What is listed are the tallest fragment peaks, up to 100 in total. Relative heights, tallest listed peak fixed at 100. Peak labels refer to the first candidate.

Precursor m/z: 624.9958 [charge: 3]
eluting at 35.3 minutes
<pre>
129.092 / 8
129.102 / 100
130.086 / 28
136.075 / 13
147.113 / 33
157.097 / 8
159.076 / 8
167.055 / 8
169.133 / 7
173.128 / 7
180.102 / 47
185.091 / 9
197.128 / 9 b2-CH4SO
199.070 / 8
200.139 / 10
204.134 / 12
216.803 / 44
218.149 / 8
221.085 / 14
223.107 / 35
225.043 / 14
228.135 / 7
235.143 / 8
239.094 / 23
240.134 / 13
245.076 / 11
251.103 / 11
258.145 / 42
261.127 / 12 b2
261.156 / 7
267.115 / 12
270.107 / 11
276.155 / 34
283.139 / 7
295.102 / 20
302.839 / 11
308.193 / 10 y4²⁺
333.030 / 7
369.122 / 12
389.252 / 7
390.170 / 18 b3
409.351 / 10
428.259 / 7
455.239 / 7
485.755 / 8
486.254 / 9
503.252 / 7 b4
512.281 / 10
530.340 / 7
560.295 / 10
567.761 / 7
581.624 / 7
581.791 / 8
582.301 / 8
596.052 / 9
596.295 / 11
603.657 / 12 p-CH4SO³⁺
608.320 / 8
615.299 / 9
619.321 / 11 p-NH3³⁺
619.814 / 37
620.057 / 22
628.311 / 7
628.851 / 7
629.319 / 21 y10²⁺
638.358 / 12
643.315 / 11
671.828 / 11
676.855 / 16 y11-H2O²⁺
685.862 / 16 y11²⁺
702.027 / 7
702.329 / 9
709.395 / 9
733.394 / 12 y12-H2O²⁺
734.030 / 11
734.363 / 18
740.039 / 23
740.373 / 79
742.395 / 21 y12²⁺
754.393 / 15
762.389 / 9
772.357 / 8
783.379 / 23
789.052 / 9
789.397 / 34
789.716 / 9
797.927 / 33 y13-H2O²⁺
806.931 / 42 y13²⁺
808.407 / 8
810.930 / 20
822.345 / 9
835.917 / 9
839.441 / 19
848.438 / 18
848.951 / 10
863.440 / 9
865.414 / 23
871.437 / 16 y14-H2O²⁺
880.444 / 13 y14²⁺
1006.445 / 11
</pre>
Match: IM(ox)ELLGQNEVDRRQR
Posterior probability: 0.90
Mods: oxidation on M2
Chemical formula: C76H133N27O26S
Calculated mass: 1871.9636 Da
Cleavages seen: 6 of 14
Protein: Uridine-cytidine kinase 1 (Uck1, P52623)
Protein positions: 43-57
Neutral mass: 1871.966 Da
Residues whose order the peaks leave open: G6-D11, R12-R15

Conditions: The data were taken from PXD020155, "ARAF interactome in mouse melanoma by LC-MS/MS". Material from Mus musculus was analysed. Sample details: strain: NRAS-mutated mouse melanoma cells; material: cultured melanoma cells; medium: HAM F-12 with 10% fetal bovine serum; extract: anti-ARAF immunoprecipitation, on-bead tryptic digest. Cleaved with trypsin. Instrument: Q Exactive HF-X, HCD.